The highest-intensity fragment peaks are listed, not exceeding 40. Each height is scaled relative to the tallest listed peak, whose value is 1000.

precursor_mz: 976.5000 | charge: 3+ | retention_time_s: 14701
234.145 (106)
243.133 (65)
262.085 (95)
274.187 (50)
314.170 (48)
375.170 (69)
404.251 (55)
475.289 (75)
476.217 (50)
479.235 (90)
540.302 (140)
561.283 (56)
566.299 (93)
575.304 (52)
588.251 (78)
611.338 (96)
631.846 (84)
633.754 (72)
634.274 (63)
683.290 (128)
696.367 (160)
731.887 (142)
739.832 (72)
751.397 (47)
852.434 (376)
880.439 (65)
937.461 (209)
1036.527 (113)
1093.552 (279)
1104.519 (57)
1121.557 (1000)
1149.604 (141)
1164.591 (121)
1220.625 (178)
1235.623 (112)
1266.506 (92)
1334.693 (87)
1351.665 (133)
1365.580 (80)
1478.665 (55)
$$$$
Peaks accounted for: 1121.557 is y10, 852.434 is b7, 1220.625 is y11, 696.367 is b12++, 731.887 is b13++, 1149.604 is b10, 540.302 is int PSILE, 1351.665 is y12, 1036.527 is b9, 611.338 is int PSILEA, 566.299 is b10-H2O++, 479.235 is b4, 631.846 is b11++, 243.133 is int LE, 561.283 is y10++, 575.304 is b10++, 274.187 is y2, 314.170 is int LEA
Proposed peptide: NHVQPYIPSILEALMVPTSQGFTEVR via the M+1 peak
ID confidence: probable
Mods: none | Explained intensity: 59% | Cleavages seen: 11 of 25 | From protein: Protein Niban 2 (NIBAN2, Q96TA1) | Location: 337-362 | Organism: Homo sapiens | Observed mass: 2926.478 Da (M+1 peak) | Order taken from the database: N1-Q4, P5-I7, P8-S9, P17-E24, V25-R26

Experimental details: The sample was obtained from Homo sapiens. Recorded for this sample: strain: OVISE; material: cultured cells; genotype: ARID1A mutant with tet-inducible wild-type ARID1A; treatment: doxycycline (ARID1A induction); dose: 1 µg/ml; time: 96 h; medium: RPMI 1640 with 10% fetal calf serum. The peptides come from proteins digested with trypsin. Which fragmentation method? HCD.